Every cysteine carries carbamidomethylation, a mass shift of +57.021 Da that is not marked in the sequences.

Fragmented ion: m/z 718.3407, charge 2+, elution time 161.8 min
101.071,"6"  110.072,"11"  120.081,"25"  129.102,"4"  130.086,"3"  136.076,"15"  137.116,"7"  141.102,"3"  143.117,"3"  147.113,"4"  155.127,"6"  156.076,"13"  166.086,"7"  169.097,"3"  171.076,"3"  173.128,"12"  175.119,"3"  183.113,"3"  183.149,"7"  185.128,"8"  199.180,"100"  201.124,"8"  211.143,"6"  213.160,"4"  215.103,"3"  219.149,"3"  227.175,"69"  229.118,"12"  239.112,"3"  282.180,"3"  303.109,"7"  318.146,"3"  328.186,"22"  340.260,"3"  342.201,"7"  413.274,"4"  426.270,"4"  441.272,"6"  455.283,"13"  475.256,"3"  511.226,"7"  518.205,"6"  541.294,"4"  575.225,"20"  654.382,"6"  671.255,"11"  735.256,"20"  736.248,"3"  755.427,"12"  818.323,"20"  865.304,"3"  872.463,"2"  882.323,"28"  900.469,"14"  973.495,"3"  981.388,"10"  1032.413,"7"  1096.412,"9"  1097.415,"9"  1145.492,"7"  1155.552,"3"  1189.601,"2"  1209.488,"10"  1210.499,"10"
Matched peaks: 156.076 [y1], 303.109 [y2], 518.205 [y4], 575.225 [y5], 735.256 [y6], 882.323 [y7], 981.388 [y8], 1096.412 [y9], 1209.488 [y10], 227.175 [b2], 340.260 [b3], 455.283 [b4], 239.112 [y2-CH4SO], 511.226 [y5-CH4SO], 671.255 [y6-CH4SO], 818.323 [y7-CH4SO], 865.304 [y7-NH3], 1032.413 [y9-CH4SO], 900.469 [b8-H2O], 199.180 [a2], 201.124 [int. LD-CO], 215.103 [int. DV], 229.118 [int. LD], 328.186 [int. LDV], 342.201 [int. ILD], 441.272 [int. ILDV], 475.256 [int. LDVF], 101.071 [immonium Q], 110.072 [immonium H], 120.081 [immonium F], 1097.415 [y9 13C], 1210.499 [y10 13C]
Call: LILDVFCGSQM[+15.9949]H
Assignment confidence: confident
Molecular formula: C62H98N16O19S2
Calculated monoisotopic mass: 1434.6636 Da
Explained intensity: 76%
Bonds covered: 9 of 11
Precursor neutral mass: 1434.667 Da
Order taken from the database: S9-Q10

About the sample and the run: Source organism: Homo sapiens. Sample conditions: material: formalin-fixed paraffin-embedded tumor tissue; clinical group: diffuse large B-cell lymphoma; mixed: patient tumor and super-SILAC cell line standard; extract: tryptic peptides, strong anion exchange fractionation. Fragmented by HCD.